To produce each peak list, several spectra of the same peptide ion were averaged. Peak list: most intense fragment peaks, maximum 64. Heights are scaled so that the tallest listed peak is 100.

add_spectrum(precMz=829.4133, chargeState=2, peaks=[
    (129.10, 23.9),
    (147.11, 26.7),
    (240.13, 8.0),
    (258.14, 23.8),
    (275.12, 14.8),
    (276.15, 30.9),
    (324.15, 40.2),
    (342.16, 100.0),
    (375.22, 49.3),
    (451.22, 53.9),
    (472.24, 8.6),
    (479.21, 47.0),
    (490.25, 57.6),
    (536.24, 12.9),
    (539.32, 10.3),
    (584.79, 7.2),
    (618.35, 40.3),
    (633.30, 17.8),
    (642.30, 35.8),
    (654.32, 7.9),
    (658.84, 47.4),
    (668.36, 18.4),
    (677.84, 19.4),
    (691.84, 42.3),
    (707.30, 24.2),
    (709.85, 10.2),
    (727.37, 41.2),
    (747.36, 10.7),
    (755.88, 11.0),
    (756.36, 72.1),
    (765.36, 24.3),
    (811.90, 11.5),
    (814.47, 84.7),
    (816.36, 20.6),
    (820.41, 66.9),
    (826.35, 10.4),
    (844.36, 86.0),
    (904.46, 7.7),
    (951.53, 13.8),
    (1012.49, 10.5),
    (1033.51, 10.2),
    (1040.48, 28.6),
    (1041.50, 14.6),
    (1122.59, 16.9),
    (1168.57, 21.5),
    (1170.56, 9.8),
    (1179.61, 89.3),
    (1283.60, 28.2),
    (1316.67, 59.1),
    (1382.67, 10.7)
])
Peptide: FGHHGGNHPVKDVEK
Estimated confidence: confident
Lower-ranked matches: nothing close
Theoretical neutral mass: 1656.8121 Da; Share of listed intensity explained: 93%; From protein: Carbamoyl phosphate synthase small chain (carA, P0A6F1); Taxon: Escherichia coli; Order taken from the database: G6-N7, P9-V10
Fragment ions:
* 129.10 = y1-H2O
* 147.11 = y1
* 258.14 = y2-H2O
* 275.12 = internal HH
* 276.15 = y2
* 324.15 = b3-H2O
* 342.16 = b3
* 375.22 = y3
* 451.22 = a4
* 472.24 = y4-H2O
* 479.21 = b4
* 490.25 = y4
* 536.24 = b5
* 539.32 = internal PVKDV
* 584.79 = b11²⁺
* 618.35 = y5
* 633.30 = b12-H2O²⁺
* 642.30 = b12²⁺
* 658.84 = y12²⁺
* 668.36 = internal PVKDVE
* 691.84 = b13²⁺
* 707.30 = b7
* 727.37 = y13²⁺
* 747.36 = b14-H2O²⁺
* 755.88 = y14²⁺
* 756.36 = b14²⁺
* 814.47 = y7
* 816.36 = a8
* 820.41 = p-H2O²⁺
* 826.35 = b8-H2O
* 844.36 = b8
* 951.53 = y8
* 1012.49 = a10
* 1040.48 = b10
* 1041.50 = b10 iso1
* 1122.59 = y10
* 1168.57 = b11
* 1179.61 = y11
* 1283.60 = b12
* 1316.67 = y12
* 1382.67 = b13

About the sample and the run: Sample organism: Escherichia coli. How were the ions fragmented? By HCD.